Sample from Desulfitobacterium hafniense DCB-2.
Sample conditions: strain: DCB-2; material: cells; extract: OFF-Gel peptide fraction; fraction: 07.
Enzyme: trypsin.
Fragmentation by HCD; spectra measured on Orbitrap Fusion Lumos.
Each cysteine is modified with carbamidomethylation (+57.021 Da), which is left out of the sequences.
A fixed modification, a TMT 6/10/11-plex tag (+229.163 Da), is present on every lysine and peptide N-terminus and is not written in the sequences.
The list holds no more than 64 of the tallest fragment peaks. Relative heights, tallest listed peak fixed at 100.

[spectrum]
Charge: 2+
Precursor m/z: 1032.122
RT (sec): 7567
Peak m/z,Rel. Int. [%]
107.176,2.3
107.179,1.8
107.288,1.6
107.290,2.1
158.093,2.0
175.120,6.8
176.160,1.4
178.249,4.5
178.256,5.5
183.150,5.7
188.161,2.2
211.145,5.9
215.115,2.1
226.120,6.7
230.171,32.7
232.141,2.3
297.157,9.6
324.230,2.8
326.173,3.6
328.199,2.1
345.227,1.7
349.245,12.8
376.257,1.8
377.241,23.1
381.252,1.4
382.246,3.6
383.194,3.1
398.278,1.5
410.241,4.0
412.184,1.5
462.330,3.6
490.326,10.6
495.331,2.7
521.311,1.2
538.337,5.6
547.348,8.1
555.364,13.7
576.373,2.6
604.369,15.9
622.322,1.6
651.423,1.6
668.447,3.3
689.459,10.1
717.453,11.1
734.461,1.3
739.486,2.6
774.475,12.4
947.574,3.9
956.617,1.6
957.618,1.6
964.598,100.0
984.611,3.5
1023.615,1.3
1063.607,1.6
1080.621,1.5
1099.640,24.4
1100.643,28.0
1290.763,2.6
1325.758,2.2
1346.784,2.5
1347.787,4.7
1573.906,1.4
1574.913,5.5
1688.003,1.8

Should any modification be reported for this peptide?
No reportable modification.

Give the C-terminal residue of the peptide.
R = arginine.

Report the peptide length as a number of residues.
Peptide length = 18 residues.

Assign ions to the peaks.
y1 at 175.120; y2 at 232.141; y3 at 345.227; y5 at 555.364; y6 at 668.447; y7 at 739.486; y9 at 964.598; y13 at 1346.784; y16 at 1573.906; b1 at 377.241; b2 at 490.326; b3 at 547.348; b4 at 604.369; b5 at 717.453; b6 at 774.475; b8 at 984.611; b9 at 1099.640; y1-NH3 at 158.093; y2-NH3 at 215.115; y3-NH3 at 328.199; y5-NH3 at 538.337; y6-NH3 at 651.423; y9-NH3 at 947.574; a1 at 349.245; a2 at 462.330; a4 at 576.373; a5 at 689.459; a8 at 956.617; precursor-NH3++ at 1023.615; internal PL-CO at 183.150; internal PL at 211.145; internal PQ at 226.120; internal PQA at 297.157; internal LPL at 324.230; internal PLD at 326.173; internal LGPL at 381.252; internal GPLD at 383.194; internal PQAL at 410.241; internal DPQA at 412.184; internal PLDPQA at 622.322; intact tag at 230.171; a8 isotope at 957.618; b9 isotope at 1100.643

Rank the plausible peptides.
1. FLGGLGPLDPQALPLLGR (confidence 0.99)

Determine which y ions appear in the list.
y1, y2, y3, y5, y6, y7, y9, y13 and y16.